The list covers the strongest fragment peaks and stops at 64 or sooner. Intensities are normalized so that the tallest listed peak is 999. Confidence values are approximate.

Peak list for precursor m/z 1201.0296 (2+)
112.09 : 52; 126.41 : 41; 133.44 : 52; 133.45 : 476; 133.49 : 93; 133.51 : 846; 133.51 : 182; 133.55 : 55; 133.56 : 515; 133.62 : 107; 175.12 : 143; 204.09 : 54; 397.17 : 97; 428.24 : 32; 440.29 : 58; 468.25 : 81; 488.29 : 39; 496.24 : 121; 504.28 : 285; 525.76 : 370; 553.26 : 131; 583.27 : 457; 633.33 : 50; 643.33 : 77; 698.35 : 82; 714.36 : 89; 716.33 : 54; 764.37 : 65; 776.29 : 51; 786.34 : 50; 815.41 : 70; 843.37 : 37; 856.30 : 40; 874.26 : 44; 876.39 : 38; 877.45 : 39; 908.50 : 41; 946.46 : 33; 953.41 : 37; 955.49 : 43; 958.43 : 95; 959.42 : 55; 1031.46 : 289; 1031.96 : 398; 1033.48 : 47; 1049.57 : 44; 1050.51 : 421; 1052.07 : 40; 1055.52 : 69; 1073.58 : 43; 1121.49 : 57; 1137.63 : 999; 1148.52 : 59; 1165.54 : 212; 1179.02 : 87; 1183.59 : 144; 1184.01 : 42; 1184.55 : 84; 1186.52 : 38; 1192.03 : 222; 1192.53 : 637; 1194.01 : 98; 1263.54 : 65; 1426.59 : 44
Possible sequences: {"[Gln->pyro-Glu]-QVEGVGYNQYDDSMTASQNRR": "99%"}
Modifications: cyclisation to pyroglutamate on the N-terminus
Molecular formula: C98H149N31O38S
Matched intensity: 43%
Backbone bonds with an ion: 11 of 20
Order not fixed by the main ion series: Q1-E3, S13-R20
Explained peaks:
y1	175.12
y9	1050.51
y10	1165.54
y10^2	583.27
y13^2	786.34
y14^2	843.37
y16^2	953.41
y18^2	1031.46
b4	397.17
b5	496.24
b6	553.26
b7	716.33
b9	958.43
b10	1121.49
y3-17	428.24
y5-17	643.33
y6-17	714.36
y7-17	815.41
y8-17	946.46
y9-17	1033.48
y10-17	1148.52
y11-17	1263.54
y12-17	1426.59
a5	468.25
precursor-18^2	1192.03
precursor-17^2	1192.53
imm R-17	112.09
y18^2+i	1031.96

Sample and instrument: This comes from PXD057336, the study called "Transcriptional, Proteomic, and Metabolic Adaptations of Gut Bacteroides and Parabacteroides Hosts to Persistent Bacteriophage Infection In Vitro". enzyme=trypsin. The mass spectrometer used was Orbitrap Exploris 480, with HCD as the fragmentation method.